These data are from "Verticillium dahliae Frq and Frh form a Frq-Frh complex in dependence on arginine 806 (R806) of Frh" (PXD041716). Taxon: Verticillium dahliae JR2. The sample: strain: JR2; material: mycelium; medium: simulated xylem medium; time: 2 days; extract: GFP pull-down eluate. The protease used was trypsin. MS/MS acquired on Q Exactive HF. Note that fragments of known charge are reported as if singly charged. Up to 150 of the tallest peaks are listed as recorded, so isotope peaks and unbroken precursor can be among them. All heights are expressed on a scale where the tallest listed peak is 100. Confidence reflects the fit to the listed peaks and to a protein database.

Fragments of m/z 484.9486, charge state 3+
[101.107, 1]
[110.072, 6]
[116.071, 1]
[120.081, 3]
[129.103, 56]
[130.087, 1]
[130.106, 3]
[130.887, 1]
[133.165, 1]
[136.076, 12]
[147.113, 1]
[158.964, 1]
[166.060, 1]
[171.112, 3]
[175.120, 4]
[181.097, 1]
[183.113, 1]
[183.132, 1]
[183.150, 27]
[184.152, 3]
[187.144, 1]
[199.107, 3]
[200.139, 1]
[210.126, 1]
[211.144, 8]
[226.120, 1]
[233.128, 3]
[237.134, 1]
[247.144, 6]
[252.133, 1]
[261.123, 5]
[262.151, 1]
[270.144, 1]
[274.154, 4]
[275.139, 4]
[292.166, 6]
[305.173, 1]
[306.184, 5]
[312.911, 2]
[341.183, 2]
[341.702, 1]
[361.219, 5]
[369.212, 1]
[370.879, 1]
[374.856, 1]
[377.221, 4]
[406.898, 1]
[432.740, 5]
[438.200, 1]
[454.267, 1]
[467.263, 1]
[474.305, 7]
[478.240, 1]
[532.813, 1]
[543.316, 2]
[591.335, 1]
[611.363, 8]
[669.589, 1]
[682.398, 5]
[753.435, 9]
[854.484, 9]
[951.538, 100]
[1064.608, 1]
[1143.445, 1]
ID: KYPIPTAAHLVSR
Match confidence: 99%
Molecular formula: C67H109N19O17
Error: -0.6 ppm
Bonds covered: 11 of 12
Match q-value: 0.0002
Protein's organism: Verticillium dahliae
Precursor neutral mass: 1451.824 Da
Fragment ions: 101.107 [a1], 110.072 [Imm-H], 136.076 [Imm-Y], 171.112 [int PT-CO], 175.120 [y1], 181.097 [int PT-H2O], 183.150 [int PI-CO], 184.152 [int PI-CO M+1], 199.107 [int PT], 211.144 [int PI], 233.128 [int YP-CO], 252.133 [int PTA-H2O], 261.123 [int YP], 262.151 [y2], 270.144 [int PTA], 274.154 [b2-H2O], 275.139 [b2-NH3], 292.166 [b2], 306.184 [y5²⁺], 341.183 [int PTAA], 341.702 [y6²⁺], 361.219 [y3], 377.221 [y7²⁺], 467.263 [y9-H2O²⁺], 474.305 [y4], 478.240 [int PTAAH], 532.813 [y10²⁺], 611.363 [y5], 682.398 [y6], 753.435 [y7], 854.484 [y8], 951.538 [y9], 1064.608 [y10]